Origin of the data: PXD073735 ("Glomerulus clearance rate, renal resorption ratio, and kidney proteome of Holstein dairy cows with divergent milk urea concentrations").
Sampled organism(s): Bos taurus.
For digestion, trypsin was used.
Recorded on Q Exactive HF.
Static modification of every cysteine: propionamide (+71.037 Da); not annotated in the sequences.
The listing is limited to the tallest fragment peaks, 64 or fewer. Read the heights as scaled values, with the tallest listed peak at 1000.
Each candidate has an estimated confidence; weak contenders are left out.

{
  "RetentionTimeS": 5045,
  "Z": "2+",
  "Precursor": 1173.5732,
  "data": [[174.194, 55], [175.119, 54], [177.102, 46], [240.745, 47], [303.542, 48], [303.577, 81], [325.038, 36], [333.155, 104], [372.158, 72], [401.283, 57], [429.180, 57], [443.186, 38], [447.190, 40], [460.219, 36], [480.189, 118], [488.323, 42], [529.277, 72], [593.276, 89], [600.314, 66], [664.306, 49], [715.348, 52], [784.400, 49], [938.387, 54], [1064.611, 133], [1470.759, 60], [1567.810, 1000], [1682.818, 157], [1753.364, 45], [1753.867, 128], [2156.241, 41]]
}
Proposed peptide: GFQM[+15.9949]LADPGSFDSNTFTLLLR
Confidence: 0.90
PTMs: oxidation on M4; Molecular formula: C105H160N26O33S; Monoisotopic mass: 2345.1362 Da; Error: -1.8 ppm; Intensity explained: 77%; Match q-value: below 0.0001; Source protein: COMM domain-containing protein 3 (COMMD3, Q3SZ76); Position in protein: 10-30; Species: Bos taurus; Measured neutral mass: 2345.132 Da; Order not fixed by the main ion series: G1-Q3, G9-D12, S13-L18
Peak annotations: y1 = 175.119 | a2 = 177.102 | b3 = 333.155 | y3 = 401.283 | internal M[+15.9949]LAD = 447.190 | internal QM[+15.9949]LA = 460.219 | b4 = 480.189 | b5-64 = 529.277 | b5 = 593.276 | b6-64 = 600.314 | b6 = 664.306 | y14^2 = 784.400 | y9 = 1064.611 | y13 = 1470.759 | y14 = 1567.810 | y15 = 1682.818 | y16 = 1753.867